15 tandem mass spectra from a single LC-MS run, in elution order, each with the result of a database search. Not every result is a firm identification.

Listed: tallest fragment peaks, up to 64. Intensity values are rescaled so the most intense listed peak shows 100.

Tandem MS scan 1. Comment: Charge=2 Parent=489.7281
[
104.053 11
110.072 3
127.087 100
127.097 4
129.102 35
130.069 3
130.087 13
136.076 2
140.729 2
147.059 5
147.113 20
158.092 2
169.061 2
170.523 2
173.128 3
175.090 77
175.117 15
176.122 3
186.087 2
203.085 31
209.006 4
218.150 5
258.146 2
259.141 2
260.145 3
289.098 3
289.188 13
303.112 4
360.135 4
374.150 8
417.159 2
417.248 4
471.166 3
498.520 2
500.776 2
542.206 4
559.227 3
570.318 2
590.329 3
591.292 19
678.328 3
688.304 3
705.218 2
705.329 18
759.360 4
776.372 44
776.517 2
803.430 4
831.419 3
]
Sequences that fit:
1. AMANC(+71.04)QAAK, high
Bonds covered: 7 of 8
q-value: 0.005
Protein's organism: Homo sapiens
Matched peaks:
104.053,immonium M
129.102,y1-H2O
130.087,y1-NH3
147.113,y1
158.092,int(AN-CO)
175.090,a2
186.087,int(AN)
203.085,b2
218.150,y2
289.098,int(NC(+71.04))
289.188,y3
303.112,int(C(+71.04)Q)
360.135,int(ANC(+71.04))
374.150,int(C(+71.04)QA)
417.248,y4
591.292,y5
688.304,y6-NH3
705.329,y6
776.372,y7

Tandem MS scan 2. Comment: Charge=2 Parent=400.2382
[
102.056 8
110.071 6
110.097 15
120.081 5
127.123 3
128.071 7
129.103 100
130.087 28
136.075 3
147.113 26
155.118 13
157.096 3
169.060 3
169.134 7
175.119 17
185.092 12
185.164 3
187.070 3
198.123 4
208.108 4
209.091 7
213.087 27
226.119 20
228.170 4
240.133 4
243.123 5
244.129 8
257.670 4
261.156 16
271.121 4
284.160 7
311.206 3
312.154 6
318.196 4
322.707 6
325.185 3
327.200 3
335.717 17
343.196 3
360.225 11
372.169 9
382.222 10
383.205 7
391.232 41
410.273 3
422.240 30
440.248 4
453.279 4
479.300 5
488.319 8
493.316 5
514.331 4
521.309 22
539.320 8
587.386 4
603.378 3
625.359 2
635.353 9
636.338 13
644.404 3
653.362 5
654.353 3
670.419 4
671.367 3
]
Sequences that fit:
1. (+26.02)-EGVKVNK, high
Bonds covered: 6 of 6
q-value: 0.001
Protein's organism: Homo sapiens
Matched peaks:
102.056,immonium E
128.071,a1
129.103,y1-H2O
130.087,y1-NH3
147.113,y1
157.096,int(GV)
185.092,a2
213.087,b2
228.170,int(VK)
244.129,y2-NH3
261.156,y2
284.160,a3
312.154,b3
322.707,y6^2+
343.196,y3-NH3
360.225,y3
391.232,precursor-H2O^2+
422.240,b4-H2O
440.248,b4
488.319,y4
521.309,b5-H2O
539.320,b5
587.386,y5
635.353,b6-H2O
636.338,b6-NH3
644.404,y6
653.362,b6

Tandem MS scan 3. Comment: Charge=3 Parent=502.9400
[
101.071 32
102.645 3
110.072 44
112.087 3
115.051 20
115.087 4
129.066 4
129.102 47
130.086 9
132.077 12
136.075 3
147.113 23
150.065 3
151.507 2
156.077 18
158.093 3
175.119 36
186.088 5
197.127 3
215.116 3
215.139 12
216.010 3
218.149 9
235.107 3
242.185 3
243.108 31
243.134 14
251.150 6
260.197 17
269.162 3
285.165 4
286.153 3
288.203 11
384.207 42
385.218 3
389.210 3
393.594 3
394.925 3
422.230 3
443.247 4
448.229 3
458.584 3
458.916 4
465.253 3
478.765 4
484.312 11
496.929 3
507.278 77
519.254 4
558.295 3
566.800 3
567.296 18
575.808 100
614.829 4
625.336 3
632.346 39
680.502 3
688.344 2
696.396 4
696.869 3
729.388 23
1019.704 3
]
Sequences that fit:
1. GGQLHGARPLGTGER with an M+1 precursor, very high
Bonds covered: 9 of 14
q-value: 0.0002
Protein's organism: Homo sapiens
Matched peaks:
101.071,immonium Q
110.072,immonium H
112.087,immonium R-NH3
115.051,b2
129.066,int(GA)
158.093,y1-NH3
175.119,y1
186.088,int(GQ)
215.116,a3
243.108,b3
251.150,int(LH)
285.165,int(GAR)
286.153,y2-H2O
389.210,b8^2+
443.247,y8^2+
478.765,y9^2+
496.929,precursor-NH3^3+
507.278,y10^2+
519.254,y5
566.800,y11-H2O^2+
567.296,y11-NH3^2+
575.808,y11^2+
729.388,y7

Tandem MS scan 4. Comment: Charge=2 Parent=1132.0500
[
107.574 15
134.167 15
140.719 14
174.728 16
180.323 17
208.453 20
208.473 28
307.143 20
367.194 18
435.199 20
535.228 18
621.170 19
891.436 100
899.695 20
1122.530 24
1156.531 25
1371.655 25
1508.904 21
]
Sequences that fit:
1. RPMGQMKPDDSKPPVYGAC(+57.02)K with an M+1 precursor, low
Matched peaks:
307.143,y2
367.194,b3-H2O
435.199,y4
891.436,y8
1122.530,precursor-H2O^2+
1156.531,b10
1371.655,b12

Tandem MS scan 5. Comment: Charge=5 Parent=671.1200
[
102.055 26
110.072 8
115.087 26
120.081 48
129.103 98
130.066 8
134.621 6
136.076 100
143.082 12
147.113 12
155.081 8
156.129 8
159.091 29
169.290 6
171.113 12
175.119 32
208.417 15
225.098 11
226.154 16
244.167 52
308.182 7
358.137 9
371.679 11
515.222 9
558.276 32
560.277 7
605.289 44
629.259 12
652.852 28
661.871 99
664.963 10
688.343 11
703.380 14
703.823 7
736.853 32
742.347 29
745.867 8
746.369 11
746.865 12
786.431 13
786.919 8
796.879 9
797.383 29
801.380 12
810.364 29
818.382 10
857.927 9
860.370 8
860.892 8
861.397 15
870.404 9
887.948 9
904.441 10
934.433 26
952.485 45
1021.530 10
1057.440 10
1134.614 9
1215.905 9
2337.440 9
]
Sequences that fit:
1. GAKWTTAPKPTM(+15.99)ADELYNQDYPIHSVEDR with an M+2 precursor, low
2. GAKW(+15.99)TTAPKPTMADELYNQDYPIHSVEDR with an M+2 precursor, very low
3. GAKWTTAPKPTM(+15.99)ADELYN(+0.98)QDYPIHSVEDR with an M+1 precursor, very low
Protein's organism: Homo sapiens
Matched peaks, assuming the first:
102.055,immonium E
110.072,immonium H
120.081,b3-H2O^2+
136.076,immonium Y
159.091,immonium W
175.119,y1
358.137,int(NQD)
371.679,y6^2+
558.276,y9^2+
605.289,y5
664.963,y16^3+
736.853,b14^2+
742.347,y6
801.380,b15^2+
818.382,y13^2+
857.927,b16^2+
952.485,y8

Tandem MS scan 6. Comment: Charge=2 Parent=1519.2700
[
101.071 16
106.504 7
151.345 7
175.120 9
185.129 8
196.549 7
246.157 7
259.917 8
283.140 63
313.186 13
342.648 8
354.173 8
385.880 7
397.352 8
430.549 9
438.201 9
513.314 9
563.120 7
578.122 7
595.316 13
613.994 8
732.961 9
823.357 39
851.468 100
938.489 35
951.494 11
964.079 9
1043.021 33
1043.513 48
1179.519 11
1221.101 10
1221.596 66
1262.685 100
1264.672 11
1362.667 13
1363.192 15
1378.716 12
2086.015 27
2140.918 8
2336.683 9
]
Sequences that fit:
1. ALQPGQPGTTPPQ(+0.98)DAAQDPNLSPGPSPAVAR with an M+1 precursor, low
2. ALQPGQPGTTPPQDAAQ(+0.98)DPNLSPGPSPAVAR with an M+1 precursor, low
Protein's organism: Homo sapiens
Matched peaks, assuming the first:
101.071,immonium Q
175.120,y1
185.129,b2
246.157,y2
283.140,int(QPG)
313.186,b3
513.314,y5
595.316,b6
851.468,y9
938.489,y10
951.494,b10
1043.513,y21^2+
1221.596,y25^2+
1262.685,y13
1362.667,y28^2+
2086.015,y21

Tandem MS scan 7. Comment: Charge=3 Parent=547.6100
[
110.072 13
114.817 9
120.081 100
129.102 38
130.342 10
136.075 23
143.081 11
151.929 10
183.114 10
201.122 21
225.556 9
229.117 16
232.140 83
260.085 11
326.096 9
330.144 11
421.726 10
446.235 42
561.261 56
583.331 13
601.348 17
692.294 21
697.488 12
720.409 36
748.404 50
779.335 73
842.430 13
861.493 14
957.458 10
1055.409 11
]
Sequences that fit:
1. FRVPTFLSMDVDGR with an M+1 precursor, very high
Bonds covered: 7 of 13
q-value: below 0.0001
Protein's organism: Homo sapiens
Matched peaks:
120.081,immonium F
183.114,int(LS-H2O)
201.122,int(LS)
232.140,y2
330.144,y3-NH3
446.235,y4
561.261,y5
583.331,b5-H2O
601.348,b5
692.294,y6
748.404,b6
779.335,y7
861.493,b7

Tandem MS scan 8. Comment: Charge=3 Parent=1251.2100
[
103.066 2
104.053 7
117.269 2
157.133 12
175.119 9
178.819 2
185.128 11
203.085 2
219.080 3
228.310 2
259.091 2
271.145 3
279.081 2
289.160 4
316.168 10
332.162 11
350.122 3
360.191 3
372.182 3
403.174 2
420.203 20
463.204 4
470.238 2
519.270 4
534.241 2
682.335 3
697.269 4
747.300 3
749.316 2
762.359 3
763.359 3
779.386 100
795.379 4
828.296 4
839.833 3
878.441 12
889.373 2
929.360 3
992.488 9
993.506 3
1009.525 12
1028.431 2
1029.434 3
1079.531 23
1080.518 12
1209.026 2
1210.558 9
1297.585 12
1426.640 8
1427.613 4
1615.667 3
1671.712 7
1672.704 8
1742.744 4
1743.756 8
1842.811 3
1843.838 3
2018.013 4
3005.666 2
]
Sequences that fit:
1. AIM(+15.99)MASQSLMC(+57.02)GHQ(+0.98)DVMVAGGMESMSNVPYVMNR with an M+2 precursor, low
2. AIM(+15.99)MASQ(+0.98)SLMC(+57.02)GHQDVMVAGGMESMSNVPYVMNR with an M+2 precursor, very low
3. AIMM(+15.99)ASQSLMC(+57.02)GHQDVMVAGGMESMSNVPYVMNR with an M+3 precursor, very low
4. AIM(+15.99)MASQSLMC(+57.02)GHQDVMVAGGMESMSNVPYVMNR with an M+3 precursor, very low
Protein's organism: Homo sapiens
Matched peaks, assuming the first:
104.053,immonium M
157.133,a2
175.119,y1
185.128,b2
203.085,int(MA)
219.080,int(SM)
279.081,int(M(+15.99)M)
289.160,y2
332.162,b3
350.122,int(M(+15.99)MA)
360.191,int(VPY)
403.174,y3-NH3
420.203,y3
463.204,b4
470.238,b5-CH4SO
519.270,y4
534.241,b5
682.335,y5
762.359,y6-NH3
763.359,y6-NH3 M+1
779.386,y6
839.833,b15^2+
878.441,y7
889.373,b16^2+
992.488,y8
1079.531,y9
1210.558,y10
1297.585,y11
1426.640,y12
1671.712,y15
1672.704,y15 M+1
1742.744,y16
1743.756,y16 M+1

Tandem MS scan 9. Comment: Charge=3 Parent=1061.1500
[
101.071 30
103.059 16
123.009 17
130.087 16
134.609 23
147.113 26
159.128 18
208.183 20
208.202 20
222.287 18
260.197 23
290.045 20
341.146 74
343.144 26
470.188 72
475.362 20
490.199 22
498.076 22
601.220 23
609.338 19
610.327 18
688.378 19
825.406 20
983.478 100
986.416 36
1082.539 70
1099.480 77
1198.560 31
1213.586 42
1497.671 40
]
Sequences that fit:
1. C(+57.02)SLEMIDHIVGNQPDQEMVSASEWYLK with an M+2 precursor, low
2. C(+57.02)SLEMIDHIVGNQPDQ(+0.98)EMVSASEWYLK with an M+1 precursor, very low
3. C(+57.02)SLEMIDHIVGN(+0.98)QPDQEMVSASEWYLK with an M+1 precursor, very low
Protein's organism: Homo sapiens
Matched peaks, assuming the first:
101.071,immonium Q
130.087,y1-NH3
147.113,y1
260.197,y2
341.146,int(QPD)
343.144,b3-H2O
470.188,int(PDQE)
490.199,b4
609.338,y4
825.406,y6
983.478,y8
986.416,b8
1082.539,y9
1099.480,b9
1198.560,b10
1213.586,y10
1497.671,b13

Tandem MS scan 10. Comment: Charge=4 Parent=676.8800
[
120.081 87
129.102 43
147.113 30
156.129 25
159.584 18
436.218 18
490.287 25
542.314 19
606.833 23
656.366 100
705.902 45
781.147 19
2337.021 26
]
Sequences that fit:
1. KGILERLESGEVVIGDGSFLITLEK with an M+2 precursor, high
Bonds covered: 6 of 24
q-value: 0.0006
Protein's organism: Homo sapiens
Matched peaks:
120.081,immonium F
129.102,y1-H2O
147.113,y1
490.287,y4
542.314,b10^2+
606.833,b11^2+
656.366,b12^2+
705.902,b13^2+

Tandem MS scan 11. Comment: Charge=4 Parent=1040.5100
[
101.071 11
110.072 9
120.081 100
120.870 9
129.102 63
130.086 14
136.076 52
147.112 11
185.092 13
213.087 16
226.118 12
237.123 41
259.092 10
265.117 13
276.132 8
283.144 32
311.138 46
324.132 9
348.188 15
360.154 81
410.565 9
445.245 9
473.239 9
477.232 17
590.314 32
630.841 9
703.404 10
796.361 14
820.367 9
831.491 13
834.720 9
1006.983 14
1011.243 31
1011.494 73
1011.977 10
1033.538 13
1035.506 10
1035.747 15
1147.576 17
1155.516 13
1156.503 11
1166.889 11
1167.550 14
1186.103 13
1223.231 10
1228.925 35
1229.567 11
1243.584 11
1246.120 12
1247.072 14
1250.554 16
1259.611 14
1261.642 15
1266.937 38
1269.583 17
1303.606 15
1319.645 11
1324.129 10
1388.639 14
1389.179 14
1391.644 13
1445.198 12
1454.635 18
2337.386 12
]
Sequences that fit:
1. DPFIGEHTEEILEEFGFSREEIYQ(+0.98)LNSDKIIESNK with an M+2 precursor, moderate
2. DPFIGEHTEEILEEFGFSREEIYQLN(+0.98)SDKIIESNK with an M+2 precursor, very low
Protein's organism: Homo sapiens
Matched peaks, assuming the first:
110.072,immonium H
120.081,immonium F
129.102,y1-H2O
130.086,y1-NH3
136.076,immonium Y
147.112,y1
185.092,a2
213.087,b2
259.092,int(EE)
324.132,int(GEH)
348.188,y3
360.154,b3
445.245,a4
473.239,b4
477.232,y4
590.314,y5
630.841,y11^2+
703.404,y6
796.361,b7
820.367,b14^2+
831.491,y7
1011.243,y34^4+
1011.494,y34^4+ M+1
1033.538,y9
1035.506,precursor-H2O^4+
1035.747,precursor-NH3^4+
1147.576,y10
1155.516,b10
1166.889,y29^3+
1186.103,y20^2+
1228.925,y31^3+
1250.554,b11-H2O
1259.611,y21^2+
1324.129,y22^2+
1445.198,y24^2+

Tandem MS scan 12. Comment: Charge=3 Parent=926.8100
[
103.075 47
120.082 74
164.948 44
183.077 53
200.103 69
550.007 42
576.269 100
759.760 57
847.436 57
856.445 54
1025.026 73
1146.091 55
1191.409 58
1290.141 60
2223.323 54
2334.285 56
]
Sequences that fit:
1. AQDTAELFFEDIRLPASALLGEENK with an M+1 precursor, low
Matched peaks:
120.082,immonium F
183.077,b2-NH3
200.103,b2
576.269,y5
856.445,y8-NH3
1025.026,y18^2+
1146.091,y20^2+

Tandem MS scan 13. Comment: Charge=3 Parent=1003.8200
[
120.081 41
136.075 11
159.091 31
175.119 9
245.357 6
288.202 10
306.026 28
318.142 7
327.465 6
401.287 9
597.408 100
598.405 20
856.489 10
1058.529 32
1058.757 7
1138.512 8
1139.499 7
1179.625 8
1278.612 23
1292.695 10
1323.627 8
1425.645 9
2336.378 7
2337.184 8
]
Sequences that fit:
1. LWWPHSEAMIAFLM(+15.99)GYSDSGDPVLLR with an M+2 precursor, high
Bonds covered: 6 of 25
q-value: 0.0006
Protein's organism: Homo sapiens
Matched peaks:
120.081,immonium F
136.075,immonium Y
159.091,immonium W
175.119,y1
288.202,y2
401.287,y3
597.408,y5
856.489,y8
1138.512,b9
1139.499,b20-H2O^2+

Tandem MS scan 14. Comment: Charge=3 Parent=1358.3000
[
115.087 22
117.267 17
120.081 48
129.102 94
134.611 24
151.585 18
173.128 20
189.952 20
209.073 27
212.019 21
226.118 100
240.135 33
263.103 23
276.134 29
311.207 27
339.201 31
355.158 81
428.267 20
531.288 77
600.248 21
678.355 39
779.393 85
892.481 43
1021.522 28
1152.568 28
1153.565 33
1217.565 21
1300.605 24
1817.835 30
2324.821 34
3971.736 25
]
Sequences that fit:
1. KIFGEFSSSSFGDFQTVFDQPQ(+0.98)EYFMELTFNQAAK with an M+1 precursor, very low
2. KIFGEFSSSSFGDFQTVFDQPQEYFMELTFNQAAK with an M+2 precursor, very low
Matched peaks, assuming the first:
120.081,immonium F
129.102,y1-H2O
355.158,int(QPQ(+0.98))
428.267,b4-H2O
531.288,y5
678.355,y6
779.393,y7
892.481,y8
1021.522,y9
1152.568,y10
1153.565,y10 M+1
1217.565,b11
1817.835,y15

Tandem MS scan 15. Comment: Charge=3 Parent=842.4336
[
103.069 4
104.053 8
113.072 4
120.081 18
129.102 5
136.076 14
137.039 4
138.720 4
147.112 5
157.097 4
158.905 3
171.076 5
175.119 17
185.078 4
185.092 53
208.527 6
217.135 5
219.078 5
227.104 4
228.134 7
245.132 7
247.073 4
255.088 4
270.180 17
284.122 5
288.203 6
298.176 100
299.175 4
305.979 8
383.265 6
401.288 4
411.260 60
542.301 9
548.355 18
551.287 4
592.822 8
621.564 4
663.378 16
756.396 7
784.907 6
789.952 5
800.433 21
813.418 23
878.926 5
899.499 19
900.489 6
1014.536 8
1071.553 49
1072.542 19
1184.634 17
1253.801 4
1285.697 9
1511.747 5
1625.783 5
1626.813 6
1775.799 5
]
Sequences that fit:
1. (+26.02)-TGILMLNMGGPETLGDVHDFLLR, high
Bonds covered: 19 of 22
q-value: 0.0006
Protein's organism: Homo sapiens
Matched peaks:
104.053,immonium M
120.081,immonium F
157.097,a2
175.119,y1
185.092,b2
217.135,int(LM-CO)
227.104,int(PE)
228.134,int(LN)
245.132,int(LM)
270.180,a3
284.122,int(GPE)
288.203,y2
298.176,b3
383.265,a4
401.288,y3
411.260,b4
542.301,b5
548.355,y4
592.822,y10^2+
663.378,y5
756.396,y13^2+
784.907,y14^2+
800.433,y6
813.418,y15^2+
878.926,y16^2+
899.499,y7
1014.536,y8
1071.553,y9
1184.634,y10
1285.697,y11
1511.747,b15

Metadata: The sample was sourced from Homo sapiens. Conditions of this sample: run type: fraction series; material: kidney cortex biopsy, pooled; fraction: gel slice 15. Enzyme used for proteolysis: trypsin. Mass spectrometer: Q Exactive HF.